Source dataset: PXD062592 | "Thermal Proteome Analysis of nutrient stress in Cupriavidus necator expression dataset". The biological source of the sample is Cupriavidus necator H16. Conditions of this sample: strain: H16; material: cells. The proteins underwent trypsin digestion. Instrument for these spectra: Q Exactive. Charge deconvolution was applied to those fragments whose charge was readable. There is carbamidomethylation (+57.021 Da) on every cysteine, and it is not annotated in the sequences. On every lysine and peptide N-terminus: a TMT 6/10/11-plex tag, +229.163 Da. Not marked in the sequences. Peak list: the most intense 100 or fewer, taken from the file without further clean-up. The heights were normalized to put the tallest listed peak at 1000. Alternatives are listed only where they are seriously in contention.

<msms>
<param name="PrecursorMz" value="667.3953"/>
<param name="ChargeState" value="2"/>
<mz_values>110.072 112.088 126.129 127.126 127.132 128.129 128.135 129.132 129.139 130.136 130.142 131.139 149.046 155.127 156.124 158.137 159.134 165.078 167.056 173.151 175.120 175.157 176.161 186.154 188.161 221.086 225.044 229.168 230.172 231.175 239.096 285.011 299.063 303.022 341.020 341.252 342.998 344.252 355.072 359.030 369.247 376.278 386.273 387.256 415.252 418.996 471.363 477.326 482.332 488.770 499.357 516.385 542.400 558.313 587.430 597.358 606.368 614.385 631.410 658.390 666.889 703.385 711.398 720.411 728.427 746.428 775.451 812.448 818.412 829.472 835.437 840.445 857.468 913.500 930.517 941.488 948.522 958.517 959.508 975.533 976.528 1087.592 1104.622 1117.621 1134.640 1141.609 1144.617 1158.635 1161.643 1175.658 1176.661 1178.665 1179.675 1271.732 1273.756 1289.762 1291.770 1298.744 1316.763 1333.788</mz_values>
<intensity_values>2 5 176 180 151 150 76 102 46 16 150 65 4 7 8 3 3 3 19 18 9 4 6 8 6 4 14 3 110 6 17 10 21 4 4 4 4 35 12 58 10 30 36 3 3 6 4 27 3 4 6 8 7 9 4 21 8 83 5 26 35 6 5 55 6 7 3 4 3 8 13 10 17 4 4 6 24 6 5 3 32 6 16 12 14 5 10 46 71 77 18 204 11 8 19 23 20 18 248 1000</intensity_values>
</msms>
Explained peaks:
* 376.28 = y1 +K
* 477.33 = y2 +T
* 606.37 = y3 +E
* 720.41 = y4 +N
* 835.44 = y5 +D
* 948.52 = y6 +L
* 386.27 = b1 +R
* 499.36 = b2 +L
* 614.39 = b3 +D
* 728.43 = b4 +N
* 857.47 = b5 +E
* 958.52 = b6 +T
* 703.39 = y4-17
* 818.41 = y5-17
* 930.52 = y6-18
* 482.33 = b2-17
* 597.36 = b3-17
* 711.40 = b4-17
* 840.45 = b5-17
* 941.49 = b6-17
* 471.36 = a2
* 829.47 = a5
* 658.39 = prec-18^2
* 1333.79 = prec
* 112.09 = imm R-17
* 230.17 = tag ion
* 126.13 = reporter
* 127.13 = reporter
* 127.13 = reporter
* 128.13 = reporter
* 128.14 = reporter
* 129.13 = reporter
* 129.14 = reporter
* 130.14 = reporter
* 130.14 = reporter
* 131.14 = reporter
* 231.18 = tag ion M+1
Matches:
1. RLDNETK (prob. 90%)
PTMs: only the fixed ones
Theoretical neutral mass: 1332.7767 Da
Mass error: -0.5 ppm
Matched intensity: 68%
Protein match: Co-chaperonin GroES (groES, Q0KDR8)
Position in protein: 14-20
Measured neutral mass: 1332.776 Da
Order not fixed by the main ion series: none